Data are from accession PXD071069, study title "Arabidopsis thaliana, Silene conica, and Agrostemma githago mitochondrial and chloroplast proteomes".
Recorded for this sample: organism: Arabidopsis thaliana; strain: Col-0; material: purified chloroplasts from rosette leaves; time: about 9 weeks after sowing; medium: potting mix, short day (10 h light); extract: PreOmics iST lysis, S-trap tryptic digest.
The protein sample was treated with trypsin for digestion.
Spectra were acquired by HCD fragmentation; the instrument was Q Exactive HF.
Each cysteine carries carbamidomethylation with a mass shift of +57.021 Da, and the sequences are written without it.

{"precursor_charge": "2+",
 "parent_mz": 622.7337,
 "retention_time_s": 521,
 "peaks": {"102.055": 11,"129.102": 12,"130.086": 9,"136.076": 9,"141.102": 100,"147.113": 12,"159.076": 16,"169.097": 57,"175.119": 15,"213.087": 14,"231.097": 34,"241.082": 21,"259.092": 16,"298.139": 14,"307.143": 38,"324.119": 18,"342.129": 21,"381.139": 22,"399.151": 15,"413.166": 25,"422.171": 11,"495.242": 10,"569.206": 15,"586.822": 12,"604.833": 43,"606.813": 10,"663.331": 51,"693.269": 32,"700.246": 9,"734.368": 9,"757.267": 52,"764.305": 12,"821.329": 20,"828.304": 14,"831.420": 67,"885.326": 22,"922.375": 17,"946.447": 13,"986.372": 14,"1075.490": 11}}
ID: EETGAGMM[Oxidation]DCK (95%)
Modified residues: oxidation on M8; Calculated monoisotopic mass: 1243.4519 Da; Bond coverage: 9 of 10; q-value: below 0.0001; Residues whose order the peaks leave open: none
Matched peaks:
m/z 757.267: y6+
m/z 307.143: y2+
m/z 231.097: a2+
m/z 693.269: y6-CH4SO+
m/z 885.326: y8+
m/z 241.082: b2-H2O+
m/z 342.129: b3-H2O+
m/z 821.329: y8-CH4SO+
m/z 922.375: y9-CH4SO+
m/z 259.092: b2+
m/z 569.206: y4+
m/z 399.151: b4-H2O+
m/z 828.304: y7+
m/z 986.372: y9+
m/z 764.305: y7-CH4SO+
m/z 147.113: y1+
m/z 129.102: y1-H2O+
m/z 422.171: y3+
m/z 102.055: a1+
m/z 700.246: y5+
m/z 130.086: y1-NH3+